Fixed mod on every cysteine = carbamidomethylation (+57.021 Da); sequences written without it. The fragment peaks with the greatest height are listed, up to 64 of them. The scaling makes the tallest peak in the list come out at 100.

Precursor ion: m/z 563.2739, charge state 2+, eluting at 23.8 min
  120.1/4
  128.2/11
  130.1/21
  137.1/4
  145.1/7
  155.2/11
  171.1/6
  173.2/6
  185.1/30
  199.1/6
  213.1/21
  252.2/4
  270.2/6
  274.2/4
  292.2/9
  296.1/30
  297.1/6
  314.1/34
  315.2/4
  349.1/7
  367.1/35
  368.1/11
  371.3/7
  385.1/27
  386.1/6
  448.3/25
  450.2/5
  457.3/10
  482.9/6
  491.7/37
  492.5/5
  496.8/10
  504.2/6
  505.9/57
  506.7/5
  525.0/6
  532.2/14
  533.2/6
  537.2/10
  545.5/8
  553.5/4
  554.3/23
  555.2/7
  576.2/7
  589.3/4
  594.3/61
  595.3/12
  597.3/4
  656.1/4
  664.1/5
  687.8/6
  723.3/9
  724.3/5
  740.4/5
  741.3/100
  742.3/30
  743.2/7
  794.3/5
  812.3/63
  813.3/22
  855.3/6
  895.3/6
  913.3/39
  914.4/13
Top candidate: DPTAFGSGTHK[Label:13C(6)15N(2)]
Confidence: high
Elemental formula: C42[13C]6H72N12[15N]2O17
Precursor mass error: -0.8 ppm
Bonds covered: 9 of 10
Species: Sus scrofa
Observed mass: 1124.533 Da
Peaks accounted for:
155.2	y1
292.2	y2
450.2	y4
537.2	y5
594.3	y6
741.3	y7
371.3	y7++
812.3	y8
913.3	y9
457.3	y9++
505.9	y10++
213.1	b2
314.1	b3
385.1	b4
532.2	b5
589.3	b6
137.1	y1-H2O
274.2	y2-H2O
576.2	y6-H2O
723.3	y7-H2O
794.3	y8-H2O
448.3	y9-H2O++
496.8	y10-H2O++
296.1	b3-H2O
367.1	b4-H2O
185.1	a2
504.2	a5
554.3	p-H2O++
120.1	immonium F
368.1	b4-H2O isotope
386.1	b4 isotope
533.2	b5 isotope
595.3	y6 isotope
742.3	y7 isotope
813.3	y8 isotope
914.4	y9 isotope

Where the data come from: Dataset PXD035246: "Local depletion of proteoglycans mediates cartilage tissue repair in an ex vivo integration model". Taxonomy: Sus scrofa domesticus. Sample details: material: articular cartilage explant; medium: SILAC DMEM with 10% dialyzed FBS, heavy arginine and lysine. Proteins were subjected to digestion with trypsin. The measurements used Orbitrap Fusion Lumos as the mass spectrometer and HCD for fragmentation. Low-resolution MS/MS; allow 0.5 m/z on fragment masses.